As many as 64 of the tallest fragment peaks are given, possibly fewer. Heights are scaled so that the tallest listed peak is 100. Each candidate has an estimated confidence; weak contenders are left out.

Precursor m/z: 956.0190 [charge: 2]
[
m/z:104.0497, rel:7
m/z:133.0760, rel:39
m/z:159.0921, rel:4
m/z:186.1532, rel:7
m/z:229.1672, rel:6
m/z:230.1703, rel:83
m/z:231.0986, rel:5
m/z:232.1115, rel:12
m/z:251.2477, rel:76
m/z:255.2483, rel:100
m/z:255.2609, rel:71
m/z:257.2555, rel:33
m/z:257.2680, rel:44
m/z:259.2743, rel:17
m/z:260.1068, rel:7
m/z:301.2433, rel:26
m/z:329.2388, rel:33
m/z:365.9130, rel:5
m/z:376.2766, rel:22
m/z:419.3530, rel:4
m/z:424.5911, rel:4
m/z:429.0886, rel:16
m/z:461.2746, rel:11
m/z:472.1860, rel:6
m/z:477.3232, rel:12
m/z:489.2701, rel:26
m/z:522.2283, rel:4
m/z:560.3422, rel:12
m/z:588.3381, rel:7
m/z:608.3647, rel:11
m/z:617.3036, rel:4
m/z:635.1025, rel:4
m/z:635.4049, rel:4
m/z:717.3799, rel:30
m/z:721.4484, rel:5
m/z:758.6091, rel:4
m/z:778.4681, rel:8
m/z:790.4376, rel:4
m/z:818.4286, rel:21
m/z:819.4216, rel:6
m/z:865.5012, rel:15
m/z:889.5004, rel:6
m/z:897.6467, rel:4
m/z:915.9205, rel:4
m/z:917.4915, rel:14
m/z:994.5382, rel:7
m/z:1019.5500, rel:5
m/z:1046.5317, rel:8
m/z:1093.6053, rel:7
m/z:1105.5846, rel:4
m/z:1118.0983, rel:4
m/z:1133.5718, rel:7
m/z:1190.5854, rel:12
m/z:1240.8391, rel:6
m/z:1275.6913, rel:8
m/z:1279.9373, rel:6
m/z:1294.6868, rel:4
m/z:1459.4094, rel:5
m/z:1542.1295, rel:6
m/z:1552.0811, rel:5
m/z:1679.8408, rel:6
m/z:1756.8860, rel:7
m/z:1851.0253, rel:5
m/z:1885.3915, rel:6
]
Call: (tmt)-VC(cam)VETVESGLMTK(tmt)
Confidence: 0.99
Modified residues: a TMT 6/10/11-plex tag on the N-terminus, carbamidomethylation on C2 and a TMT 6/10/11-plex tag on K13
Elemental formula: C76[13C]8H145N17[15N]2O26S2
Calculated mass: 1910.0259 Da
Share of listed intensity explained: 40%
Backbone bonds with an ion: 12 of 12
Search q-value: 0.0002
Protein: Isocitrate dehydrogenase [NADP] (A0A3Q2DA04)
Protein positions: 403-415
Species: Cyprinodon variegatus
Neutral mass: 1910.023 Da
Order not shown by the fragments: none
Peak assignments:
230.1703: whole tag
301.2433: a1
329.2388: b1
376.2766: y1
461.2746: a2
477.3232: y2
489.2701: b2
560.3422: a3
588.3381: b3
608.3647: y3
717.3799: b4
721.4484: y4
778.4681: y5
790.4376: a5
818.4286: b5
865.5012: y6
889.5004: a6
917.4915: b6
994.5382: y7
1046.5317: b7
1093.6053: y8
1133.5718: b8
1190.5854: b9

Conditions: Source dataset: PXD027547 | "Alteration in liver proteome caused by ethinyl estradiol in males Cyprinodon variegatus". Source organism: Cyprinodon variegatus. Sample conditions: run type: fraction series; material: liver; sex: male; TMT mix: 5 ethinyl estradiol 100 ng/L pools and 5 solvent control (DMSO) pools; time: 7 days exposure. Cleaved with trypsin. Which instrument? LTQ Orbitrap Elite.